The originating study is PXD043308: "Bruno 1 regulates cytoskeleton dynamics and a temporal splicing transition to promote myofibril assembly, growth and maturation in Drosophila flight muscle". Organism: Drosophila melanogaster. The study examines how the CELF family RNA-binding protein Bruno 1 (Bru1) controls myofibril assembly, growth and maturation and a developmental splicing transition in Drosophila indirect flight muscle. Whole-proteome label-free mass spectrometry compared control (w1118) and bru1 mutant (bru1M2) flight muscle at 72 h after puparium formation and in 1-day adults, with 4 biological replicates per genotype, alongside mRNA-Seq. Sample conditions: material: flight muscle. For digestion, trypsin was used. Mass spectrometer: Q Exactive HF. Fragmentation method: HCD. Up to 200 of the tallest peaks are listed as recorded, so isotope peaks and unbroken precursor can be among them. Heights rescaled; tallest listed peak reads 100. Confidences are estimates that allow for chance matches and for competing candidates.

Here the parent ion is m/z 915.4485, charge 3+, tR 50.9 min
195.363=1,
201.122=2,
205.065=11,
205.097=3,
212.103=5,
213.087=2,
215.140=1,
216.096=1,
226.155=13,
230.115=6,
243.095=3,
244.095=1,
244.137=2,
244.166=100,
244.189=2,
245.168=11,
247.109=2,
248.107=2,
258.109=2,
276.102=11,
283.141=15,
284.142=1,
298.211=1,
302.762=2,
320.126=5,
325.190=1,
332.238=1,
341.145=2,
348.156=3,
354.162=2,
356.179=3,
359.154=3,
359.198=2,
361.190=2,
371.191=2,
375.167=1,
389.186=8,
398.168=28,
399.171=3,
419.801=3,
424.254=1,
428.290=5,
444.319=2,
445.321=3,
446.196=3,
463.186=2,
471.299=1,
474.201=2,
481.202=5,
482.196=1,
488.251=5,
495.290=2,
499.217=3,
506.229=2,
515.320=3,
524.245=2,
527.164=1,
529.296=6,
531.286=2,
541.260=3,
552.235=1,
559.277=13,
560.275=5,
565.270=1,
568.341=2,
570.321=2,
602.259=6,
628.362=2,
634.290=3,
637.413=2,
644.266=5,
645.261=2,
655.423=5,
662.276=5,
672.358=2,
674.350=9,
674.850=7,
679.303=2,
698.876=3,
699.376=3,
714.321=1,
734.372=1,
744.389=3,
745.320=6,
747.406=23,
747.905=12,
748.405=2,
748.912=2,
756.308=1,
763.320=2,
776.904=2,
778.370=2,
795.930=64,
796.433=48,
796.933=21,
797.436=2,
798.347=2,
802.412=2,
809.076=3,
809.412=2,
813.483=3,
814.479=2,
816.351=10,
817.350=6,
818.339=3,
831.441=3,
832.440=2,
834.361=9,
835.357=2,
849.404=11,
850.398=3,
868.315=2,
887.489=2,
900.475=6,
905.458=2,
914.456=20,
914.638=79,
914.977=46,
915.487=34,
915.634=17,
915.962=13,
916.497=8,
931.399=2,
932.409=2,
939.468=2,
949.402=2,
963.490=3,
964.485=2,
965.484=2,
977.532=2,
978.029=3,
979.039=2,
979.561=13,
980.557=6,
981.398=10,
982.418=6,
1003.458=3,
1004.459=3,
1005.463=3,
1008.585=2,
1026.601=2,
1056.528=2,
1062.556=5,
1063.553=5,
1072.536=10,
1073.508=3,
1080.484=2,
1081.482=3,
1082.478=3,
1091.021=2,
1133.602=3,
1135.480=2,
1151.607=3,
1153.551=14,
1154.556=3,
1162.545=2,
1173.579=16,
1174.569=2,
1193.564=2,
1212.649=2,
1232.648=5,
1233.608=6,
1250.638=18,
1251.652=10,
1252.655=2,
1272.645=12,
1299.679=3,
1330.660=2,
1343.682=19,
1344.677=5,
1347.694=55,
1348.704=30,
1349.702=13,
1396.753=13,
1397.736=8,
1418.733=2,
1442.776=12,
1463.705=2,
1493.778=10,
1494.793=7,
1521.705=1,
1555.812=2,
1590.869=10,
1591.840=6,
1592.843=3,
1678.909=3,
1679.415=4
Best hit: GFDPGQDTYTAPPPSGENVK(cm)VAVDPK - doubtful, 35%; or anything else - leaning, 65%
Precursor neutral mass: 2743.324 Da
Annotation: 205.097 b2+ | 226.155 y2-H2O+ | 244.166 y2+ | 245.168 y2+ isotope | 283.141 internal-PGQ | 284.142 internal-PGQ isotope | 320.126 b3+ | 359.198 y3+ | 398.168 internal-DPGQ | 399.171 internal-DPGQ isotope | 474.201 b5+ | 499.217 internal-PGQDT | 529.296 y5+ | 602.259 b6+ | 628.362 y6+ | 662.276 internal-PGQDTY | 699.376 y13++ | 809.076 y23+++ | 809.412 y23+++ isotope | 818.339 b8+ | 981.398 b9+ | 1135.480 b11-H2O+ | 1193.564 b23++ | 1397.736 y13+ | 1591.840 y15+ | 1592.843 y15+ isotope